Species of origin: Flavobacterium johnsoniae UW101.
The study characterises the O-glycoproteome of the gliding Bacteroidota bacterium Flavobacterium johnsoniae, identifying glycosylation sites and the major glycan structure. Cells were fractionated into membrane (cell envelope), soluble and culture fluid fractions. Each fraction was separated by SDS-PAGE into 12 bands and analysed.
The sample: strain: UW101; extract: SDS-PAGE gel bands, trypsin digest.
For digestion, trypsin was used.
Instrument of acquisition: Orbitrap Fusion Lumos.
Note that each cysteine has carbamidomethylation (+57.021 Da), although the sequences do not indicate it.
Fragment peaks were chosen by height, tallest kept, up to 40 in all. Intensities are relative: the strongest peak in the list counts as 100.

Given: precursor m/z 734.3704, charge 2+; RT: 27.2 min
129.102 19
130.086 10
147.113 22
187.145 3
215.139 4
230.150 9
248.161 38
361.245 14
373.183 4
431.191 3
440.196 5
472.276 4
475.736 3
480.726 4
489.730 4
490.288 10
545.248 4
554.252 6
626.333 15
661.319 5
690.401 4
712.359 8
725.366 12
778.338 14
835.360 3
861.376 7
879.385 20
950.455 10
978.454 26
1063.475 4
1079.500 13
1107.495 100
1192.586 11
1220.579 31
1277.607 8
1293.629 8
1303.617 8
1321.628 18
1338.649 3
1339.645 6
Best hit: TDREFETVELTK
Conf.: 0.99
Precursor error: +0.7 ppm | Intensity explained: 93% | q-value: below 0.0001 | Taxon: Flavobacterium johnsoniae | Observed mass: 1466.726 Da | Residues whose order the peaks leave open: T1-D2, E4-E6
Peak annotations:
y1-H2O	129.10
y1-NH3	130.09
y1	147.11
int(LT-CO)	187.15
int(LT)	215.14
y2-H2O	230.15
y2	248.16
y3	361.25
b3	373.18
b7-H2O^2	431.19
b7^2	440.20
y4-H2O	472.28
b8-H2O^2	480.73
b8^2	489.73
y4	490.29
b9-H2O^2	545.25
b9^2	554.25
y10^2	626.33
b11^2	661.32
y6	690.40
p-H2O^2	725.37
b6	778.34
b7-H2O	861.38
b7	879.39
a8	950.46
b8	978.45
a9	1079.50
b9	1107.50
a10	1192.59
b10	1220.58
a11	1293.63
b11-H2O	1303.62
b11	1321.63